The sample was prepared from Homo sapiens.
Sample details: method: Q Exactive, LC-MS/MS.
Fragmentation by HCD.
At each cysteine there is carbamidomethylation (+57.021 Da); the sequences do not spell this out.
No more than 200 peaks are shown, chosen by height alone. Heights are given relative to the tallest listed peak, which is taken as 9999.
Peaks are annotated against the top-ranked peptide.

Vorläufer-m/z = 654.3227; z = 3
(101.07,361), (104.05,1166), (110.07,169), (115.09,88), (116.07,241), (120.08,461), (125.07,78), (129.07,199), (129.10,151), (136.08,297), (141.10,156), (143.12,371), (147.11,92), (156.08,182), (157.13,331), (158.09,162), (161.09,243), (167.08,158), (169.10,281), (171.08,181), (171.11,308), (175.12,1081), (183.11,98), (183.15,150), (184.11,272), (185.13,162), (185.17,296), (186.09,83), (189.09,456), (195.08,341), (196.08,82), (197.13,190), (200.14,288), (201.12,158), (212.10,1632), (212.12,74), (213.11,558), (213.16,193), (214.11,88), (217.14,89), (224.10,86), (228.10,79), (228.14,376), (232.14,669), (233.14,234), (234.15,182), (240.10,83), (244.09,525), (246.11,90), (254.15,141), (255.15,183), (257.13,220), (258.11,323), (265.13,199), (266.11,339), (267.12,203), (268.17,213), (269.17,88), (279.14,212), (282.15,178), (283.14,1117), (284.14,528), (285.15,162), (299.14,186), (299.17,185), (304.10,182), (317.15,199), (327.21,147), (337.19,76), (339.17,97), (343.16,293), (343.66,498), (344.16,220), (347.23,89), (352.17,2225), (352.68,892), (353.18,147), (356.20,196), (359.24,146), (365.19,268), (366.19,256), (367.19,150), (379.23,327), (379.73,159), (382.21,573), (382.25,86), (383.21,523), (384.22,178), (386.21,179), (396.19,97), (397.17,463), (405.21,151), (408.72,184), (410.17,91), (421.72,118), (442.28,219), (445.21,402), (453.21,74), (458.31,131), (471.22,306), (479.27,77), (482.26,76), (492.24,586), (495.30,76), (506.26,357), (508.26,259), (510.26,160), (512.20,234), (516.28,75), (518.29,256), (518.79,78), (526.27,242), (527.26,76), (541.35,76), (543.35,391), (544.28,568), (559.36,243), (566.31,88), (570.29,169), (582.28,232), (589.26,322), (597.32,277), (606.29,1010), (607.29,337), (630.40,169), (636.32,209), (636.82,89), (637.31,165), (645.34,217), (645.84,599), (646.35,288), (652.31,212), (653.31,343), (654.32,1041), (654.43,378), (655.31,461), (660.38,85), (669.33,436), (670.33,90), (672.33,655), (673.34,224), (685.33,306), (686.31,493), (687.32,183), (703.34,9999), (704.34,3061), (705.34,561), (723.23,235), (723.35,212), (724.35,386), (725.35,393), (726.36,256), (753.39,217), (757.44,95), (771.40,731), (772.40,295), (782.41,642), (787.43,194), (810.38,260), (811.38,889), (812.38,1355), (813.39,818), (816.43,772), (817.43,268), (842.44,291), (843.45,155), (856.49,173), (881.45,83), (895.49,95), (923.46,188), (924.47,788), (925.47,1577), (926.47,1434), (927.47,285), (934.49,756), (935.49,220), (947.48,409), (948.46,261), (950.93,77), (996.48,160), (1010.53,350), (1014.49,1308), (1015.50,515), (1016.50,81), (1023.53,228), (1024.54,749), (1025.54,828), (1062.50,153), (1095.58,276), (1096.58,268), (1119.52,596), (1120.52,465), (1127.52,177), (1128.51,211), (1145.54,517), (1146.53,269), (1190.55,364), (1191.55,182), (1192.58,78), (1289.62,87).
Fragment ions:
  175.12 y1+
  405.21 y3+
  492.24 y4+
  606.29 y5+
  703.34 y6+
  352.17 y6++
  816.43 y7+
  408.72 y7++
  947.48 y8+
  1062.50 y9+
  1119.52 y10+
  1190.55 y11+
  1289.62 y12+
  189.09 b2+
  246.11 b3+
  317.15 b4+
  445.21 b5+
  544.28 b6+
  672.33 b7+
  771.40 b8+
  842.44 b9+
  1014.49 b11+
  1145.54 b12+
  158.09 y1-NH3+
  589.26 y5-NH3+
  685.33 y6-H2O+
  686.31 y6-NH3+
  343.16 y6-H2O++
  343.66 y6-NH3++
  636.32 y12-H2O++
  171.08 b2-H2O+
  228.10 b3-H2O+
  299.14 b4-H2O+
  526.27 b6-H2O+
  753.39 b8-H2O+
  881.45 b10-H2O+
  996.48 b11-H2O+
  1127.52 b12-H2O+
  1128.51 b12-NH3+
  161.09 a2+
  516.28 a6+
  654.32 prec+++
  129.07 internal GA
  143.12 internal VA-CO
  171.11 internal VA
  184.11 internal PN-CO
  200.14 internal QV-CO
  212.10 internal PN
  228.14 internal QV
  244.09 internal AGD
  257.13 internal GAQ
  304.10 internal GDM
  327.21 internal VQV
  356.20 internal QVQ
  101.07 immonium Q
  104.05 immonium M
  213.11 internal PN M+1
  214.11 internal PN M+2
  344.16 y6-NH3++ M+1
  352.68 y6++ M+1
  353.18 y6++ M+2
  607.29 y5+ M+1
  673.34 b7+ M+1
  687.32 y6-NH3+ M+1
  704.34 y6+ M+1
  705.34 y6+ M+2
  772.40 b8+ M+1
  817.43 y7+ M+1
  843.45 b9+ M+1
  1015.50 b11+ M+1
  1016.50 b11+ M+2
  1120.52 y10+ M+1
  1146.53 b12+ M+1
  1191.55 y11+ M+1
Hits:
1) STGAQVQVAGDMLPNSTER (prob. 99%)
Molecular formula: C79H133N25O31S
Calculated monoisotopic mass: 1959.9320 Da
Error: +7.3 ppm
Probably mixed in: QGIDILYSGSQK [z=2] - y1+ 147.11, b2+ 186.09, b3+ 299.17, y5+ 506.26, y6+ 669.33, y7+ 782.41, y8+ 895.49, y9+ 1010.53